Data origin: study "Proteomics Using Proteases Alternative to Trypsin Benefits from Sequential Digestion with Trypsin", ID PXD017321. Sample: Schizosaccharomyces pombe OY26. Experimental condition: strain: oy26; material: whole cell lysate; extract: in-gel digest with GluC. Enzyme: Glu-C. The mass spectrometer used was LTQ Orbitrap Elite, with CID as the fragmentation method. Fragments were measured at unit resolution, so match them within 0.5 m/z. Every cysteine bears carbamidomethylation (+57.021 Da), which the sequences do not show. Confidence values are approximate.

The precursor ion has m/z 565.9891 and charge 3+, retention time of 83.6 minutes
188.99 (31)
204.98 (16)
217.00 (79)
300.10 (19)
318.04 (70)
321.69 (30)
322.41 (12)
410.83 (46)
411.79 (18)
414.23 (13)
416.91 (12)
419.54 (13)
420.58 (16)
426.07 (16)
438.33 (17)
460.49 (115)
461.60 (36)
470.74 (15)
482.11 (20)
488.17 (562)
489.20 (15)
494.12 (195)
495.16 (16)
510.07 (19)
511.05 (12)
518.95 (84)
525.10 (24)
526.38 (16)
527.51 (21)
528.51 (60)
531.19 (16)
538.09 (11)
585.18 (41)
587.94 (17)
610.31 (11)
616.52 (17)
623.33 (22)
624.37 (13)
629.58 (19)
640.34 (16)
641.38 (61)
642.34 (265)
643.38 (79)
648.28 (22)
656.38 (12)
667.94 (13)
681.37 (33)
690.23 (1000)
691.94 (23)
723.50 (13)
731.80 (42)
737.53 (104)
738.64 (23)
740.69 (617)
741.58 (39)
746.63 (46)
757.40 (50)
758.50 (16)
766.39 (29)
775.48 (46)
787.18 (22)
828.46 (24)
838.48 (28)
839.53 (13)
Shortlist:
1. SETPLIKVADPKVLGE | near certain
PTMs: none
Elemental formula: C76H130N18O25
Calculated mass: 1694.9455 Da
Precursor mass error: +0.0 ppm
Intensity explained: 74%
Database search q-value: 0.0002
Protein: Small ribosomal subunit protein eS12A (rps1201, O14062)
Neutral mass: 1694.945 Da
Order not shown by the fragments: S1-E2, T3-V8, P11-L14, G15-E16
Labelled peaks:
ion	m/z
a2	188.99
b2	217.00
y13^3+ or b13^3+	460.49
y14-H2O^3+	488.17
y14^3+	494.12
b10-H2O^2+	518.95
b6-H2O	623.33
y6	642.34
y6 isotope	643.38
y13^2+ or b13^2+	690.23
b14-H2O^2+	737.53
y14^2+	740.69
b14^2+	746.63
y7	757.40
y7 isotope	758.50
y8	828.46